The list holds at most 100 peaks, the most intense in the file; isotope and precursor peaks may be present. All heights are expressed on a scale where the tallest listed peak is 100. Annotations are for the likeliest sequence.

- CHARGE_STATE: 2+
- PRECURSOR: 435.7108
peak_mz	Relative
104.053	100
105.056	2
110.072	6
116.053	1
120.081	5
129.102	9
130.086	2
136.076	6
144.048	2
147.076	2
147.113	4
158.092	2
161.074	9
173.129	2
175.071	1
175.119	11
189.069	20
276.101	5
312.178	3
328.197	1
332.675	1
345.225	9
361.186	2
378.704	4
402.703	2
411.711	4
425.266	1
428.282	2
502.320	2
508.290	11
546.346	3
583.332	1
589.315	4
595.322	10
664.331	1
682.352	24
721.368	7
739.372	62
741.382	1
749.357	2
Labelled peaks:
- 104.05: M immonium
- 105.06: M immonium isotope
- 136.08: Y immonium
- 147.08: int(SS-CO)
- 158.09: y1-NH3
- 161.07: a2
- 175.07: int(SS)
- 175.12: y1
- 189.07: b2
- 276.10: b3
- 328.20: y3-NH3
- 332.68: y6-H2O 2+
- 345.23: y3
- 361.19: y7-H2O 2+
- 508.29: y4
- 595.32: y5
- 682.35: y6
- 721.37: y7-H2O
- 739.37: y7
Candidates:
1. MGSSYGIR 99%
PTMs: none | Elemental formula: C36H59N11O12S | Calculated monoisotopic mass: 869.4065 Da | Precursor error: +0.6 ppm | Intensity explained: 82% | Bond coverage: 6 of 7 | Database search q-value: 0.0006 | Observed mass: 869.407 Da | Residues whose order the peaks leave open: G6-I7

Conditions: Proteins were proteolysed with trypsin. Acquired on Q Exactive.